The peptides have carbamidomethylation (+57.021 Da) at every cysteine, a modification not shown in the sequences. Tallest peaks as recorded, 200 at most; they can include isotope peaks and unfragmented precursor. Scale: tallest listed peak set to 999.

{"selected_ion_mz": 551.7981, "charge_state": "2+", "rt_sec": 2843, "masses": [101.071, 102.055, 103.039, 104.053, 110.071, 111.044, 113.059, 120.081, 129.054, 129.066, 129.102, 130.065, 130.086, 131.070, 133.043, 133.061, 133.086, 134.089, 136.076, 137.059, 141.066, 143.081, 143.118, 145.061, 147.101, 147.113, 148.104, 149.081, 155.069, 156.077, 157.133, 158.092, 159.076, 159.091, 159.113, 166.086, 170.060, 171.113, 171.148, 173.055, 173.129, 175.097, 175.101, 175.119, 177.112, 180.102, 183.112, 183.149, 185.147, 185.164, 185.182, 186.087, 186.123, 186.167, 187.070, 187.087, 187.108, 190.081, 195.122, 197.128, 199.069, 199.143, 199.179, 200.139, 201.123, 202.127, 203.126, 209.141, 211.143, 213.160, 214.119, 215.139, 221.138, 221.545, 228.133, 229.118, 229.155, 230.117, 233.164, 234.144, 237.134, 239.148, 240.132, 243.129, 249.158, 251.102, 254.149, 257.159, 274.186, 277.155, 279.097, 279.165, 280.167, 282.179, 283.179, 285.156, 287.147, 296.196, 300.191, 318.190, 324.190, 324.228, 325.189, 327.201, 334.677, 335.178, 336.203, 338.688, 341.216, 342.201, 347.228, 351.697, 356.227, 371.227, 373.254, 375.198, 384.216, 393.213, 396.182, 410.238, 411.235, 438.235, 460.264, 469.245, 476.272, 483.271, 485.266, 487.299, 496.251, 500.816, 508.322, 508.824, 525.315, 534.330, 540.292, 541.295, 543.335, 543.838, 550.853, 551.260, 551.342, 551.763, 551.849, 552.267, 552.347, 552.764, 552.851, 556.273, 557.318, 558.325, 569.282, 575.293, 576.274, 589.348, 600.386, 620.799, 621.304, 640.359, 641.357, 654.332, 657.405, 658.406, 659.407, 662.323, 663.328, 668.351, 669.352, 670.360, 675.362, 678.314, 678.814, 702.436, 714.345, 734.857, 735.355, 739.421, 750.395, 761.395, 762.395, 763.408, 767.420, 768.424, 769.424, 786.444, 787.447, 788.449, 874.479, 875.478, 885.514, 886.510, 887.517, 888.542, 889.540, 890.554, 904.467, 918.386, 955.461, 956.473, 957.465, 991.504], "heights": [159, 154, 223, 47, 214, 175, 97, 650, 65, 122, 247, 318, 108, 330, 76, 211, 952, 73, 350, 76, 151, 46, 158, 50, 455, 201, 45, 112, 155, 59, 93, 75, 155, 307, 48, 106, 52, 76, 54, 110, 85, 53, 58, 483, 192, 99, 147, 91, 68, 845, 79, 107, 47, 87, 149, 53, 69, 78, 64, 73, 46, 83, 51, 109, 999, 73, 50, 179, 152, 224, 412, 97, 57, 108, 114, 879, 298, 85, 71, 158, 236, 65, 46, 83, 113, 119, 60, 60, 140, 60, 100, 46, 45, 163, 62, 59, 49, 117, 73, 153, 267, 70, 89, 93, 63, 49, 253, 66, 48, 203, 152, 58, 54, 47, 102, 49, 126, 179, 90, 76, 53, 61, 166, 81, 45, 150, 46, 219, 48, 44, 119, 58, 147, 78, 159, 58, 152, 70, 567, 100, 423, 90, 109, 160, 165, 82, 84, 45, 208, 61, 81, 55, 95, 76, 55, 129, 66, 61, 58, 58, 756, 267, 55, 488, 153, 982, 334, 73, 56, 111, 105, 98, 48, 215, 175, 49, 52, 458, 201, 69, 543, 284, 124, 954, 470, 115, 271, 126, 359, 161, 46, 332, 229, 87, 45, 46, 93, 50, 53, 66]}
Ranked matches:
#1 DLLVSDVWR, probability 98%
Modified residues: none; Formula: C50H79N13O15; Calculated monoisotopic mass: 1101.5819 Da; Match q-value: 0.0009
What each peak is: y1 175.12 | y3 460.26 | y4 575.29 | y5 662.32 | y6 761.40 | y7 874.48 | b2 229.12 | b3 342.20 | y1-NH3 158.09 | b3-H2O 324.19 | a2 201.12 | imm(W) 159.09 | a2 M+1 202.13 | y5 M+1 663.33 | y6 M+1 762.40 | y7 M+1 875.48

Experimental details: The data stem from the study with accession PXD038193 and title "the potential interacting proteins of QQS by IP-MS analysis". Sample source (organism): Arabidopsis thaliana. Recorded for this sample: material: anthers; time: flower stage 12-15; genotype: QQS overexpression (35S:QQS-GFP); extract: anti-GFP immunoprecipitation. Protease for the digest: trypsin. Spectra from LTQ, fragmentation method HCD.